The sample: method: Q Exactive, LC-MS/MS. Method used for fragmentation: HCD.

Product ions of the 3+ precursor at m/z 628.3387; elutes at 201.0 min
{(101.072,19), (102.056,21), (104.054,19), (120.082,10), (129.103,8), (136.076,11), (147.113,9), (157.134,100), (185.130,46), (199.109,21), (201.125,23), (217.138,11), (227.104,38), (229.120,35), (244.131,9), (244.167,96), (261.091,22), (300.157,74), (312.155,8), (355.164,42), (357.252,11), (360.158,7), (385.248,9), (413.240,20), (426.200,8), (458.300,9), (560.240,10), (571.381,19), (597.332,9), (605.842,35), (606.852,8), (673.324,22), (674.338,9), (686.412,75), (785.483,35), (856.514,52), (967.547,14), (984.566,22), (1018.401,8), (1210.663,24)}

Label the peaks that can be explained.
y1 +K = 147.113, y2 +P = 244.167, y3 +L = 357.252, y4 +T = 458.300, y5 +L = 571.381, y6 +D = 686.412, y7 +V = 785.483, y8 +A = 856.514, y9 +Q = 984.566, y11 +PE = 1210.663, y11++ = 605.842, b2 +AL = 185.130, b3 +D = 300.157, b4 +L = 413.240, b6 +ME = 673.324, y1-H2O = 129.103, y9-NH3 = 967.547, y11-NH3++ = 597.332, a2 = 157.134, a4 = 385.248, int. EP-CO = 199.109, int. LD-CO = 201.125, int. EP = 227.104, int. LD = 229.120, int. ME = 261.091, int. PEQ = 355.164, int. DLM = 360.158, int. PEQA = 426.200, Imm-Q = 101.072, Imm-E = 102.056, Imm-M = 104.054

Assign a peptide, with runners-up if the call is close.
ALDLMEPEQAVDLTLPK - 0.99

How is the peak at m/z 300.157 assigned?
The identity of the m/z 300.157 peak is b3: the first 3 residues (ALD), charge 1+.

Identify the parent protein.
X-ray repair cross-complementing protein 6 (XRCC6, P12956), residues 494 to 510.

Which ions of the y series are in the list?
y1, y2, y3, y4, y5, y6, y7, y8, y9 and y11.

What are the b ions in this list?
b2, b3, b4 and b6.